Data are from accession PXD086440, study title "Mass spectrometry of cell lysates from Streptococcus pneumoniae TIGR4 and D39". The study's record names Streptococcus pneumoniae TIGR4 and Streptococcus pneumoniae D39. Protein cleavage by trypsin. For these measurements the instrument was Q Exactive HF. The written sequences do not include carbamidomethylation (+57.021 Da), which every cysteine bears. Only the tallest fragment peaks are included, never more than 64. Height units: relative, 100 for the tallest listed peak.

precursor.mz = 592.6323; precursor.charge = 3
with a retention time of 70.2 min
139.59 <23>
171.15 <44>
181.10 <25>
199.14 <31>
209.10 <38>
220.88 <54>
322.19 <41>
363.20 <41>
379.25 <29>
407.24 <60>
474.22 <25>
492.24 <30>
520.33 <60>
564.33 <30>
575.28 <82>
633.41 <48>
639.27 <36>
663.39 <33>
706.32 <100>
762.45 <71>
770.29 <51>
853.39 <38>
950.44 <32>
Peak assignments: {"363.20": "y3", "492.24": "y4", "639.27": "y5", "199.14": "b2", "407.24": "b4", "520.33": "b5", "633.41": "b6", "762.45": "b7", "575.28": "y5-CH4SO", "950.44": "y8-CH4SO", "171.15": "a2", "209.10": "int AH"}
Assignment: VVAHLIEPFMM[Oxidation]ETSR (good, 95%)
Modified residues: oxidation on M11
Chemical formula: C78H126N20O23S2
Explained intensity: 56%
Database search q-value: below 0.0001
Organism: Streptococcus pneumoniae
Observed mass: 1774.875 Da
Residues the ladder does not order: A3-H4, P8-M10, T13-R15